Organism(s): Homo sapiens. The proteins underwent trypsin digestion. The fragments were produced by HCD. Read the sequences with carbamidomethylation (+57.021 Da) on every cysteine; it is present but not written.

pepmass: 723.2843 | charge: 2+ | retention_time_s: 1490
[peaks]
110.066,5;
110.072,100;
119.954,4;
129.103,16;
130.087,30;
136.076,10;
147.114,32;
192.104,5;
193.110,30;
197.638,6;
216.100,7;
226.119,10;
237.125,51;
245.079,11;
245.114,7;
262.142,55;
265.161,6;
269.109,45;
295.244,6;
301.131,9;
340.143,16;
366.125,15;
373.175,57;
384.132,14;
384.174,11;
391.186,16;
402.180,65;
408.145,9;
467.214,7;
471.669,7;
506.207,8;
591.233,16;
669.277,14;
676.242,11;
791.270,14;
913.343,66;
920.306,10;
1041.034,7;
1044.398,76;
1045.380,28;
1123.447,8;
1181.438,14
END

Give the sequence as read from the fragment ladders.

Converting the precursor at m/z 723.2843 (2+) to neutral mass gives 1444.554 Da.

y ions: C-terminus first, starting mass water plus a proton (19.018):
y1 147.114: +128.096 = K
y2 262.142: +115.028 = D
y3 391.186: +129.044 = E
y4 506.207: +115.021 = D
y5 669.277: +163.070 = Y
y7 913.343: +244.066 = a gap that may be D + E (this step gives no order)
y8 1044.398: +131.055 = M
y9 1181.438: +137.040 = H
The gap from the last y ion to the whole peptide (MH+) is 264.12, which corresponds to a gap that may be T + Y (this step gives no order)

Together the steps give (264.12 Da)HM(244.066 Da)YDEDK, with each open stretch written as its mass.

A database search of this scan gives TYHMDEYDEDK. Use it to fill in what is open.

264.12: TY, 264.111 by calculation
244.066: DE, 244.070 by calculation
Total: 1444.545 Da calculated, 1444.554 Da from the precursor.

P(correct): 0.99
Peaks accounted for:
110.07  Imm-H
129.10  y1-H2O+
130.09  y1-NH3+
136.08  Imm-Y
147.11  y1+
237.13  a2+
245.08  DE internal
245.11  y2-NH3+
262.14  y2+
269.11  HM internal
301.13  YH internal
373.18  y3-H2O+
384.17  b3-H2O+
391.19  y3+
402.18  b3+
408.15  DEY internal
506.21  y4+
591.23  y9++
669.28  y5+
913.34  y7+
1044.40  y8+
1181.44  y9+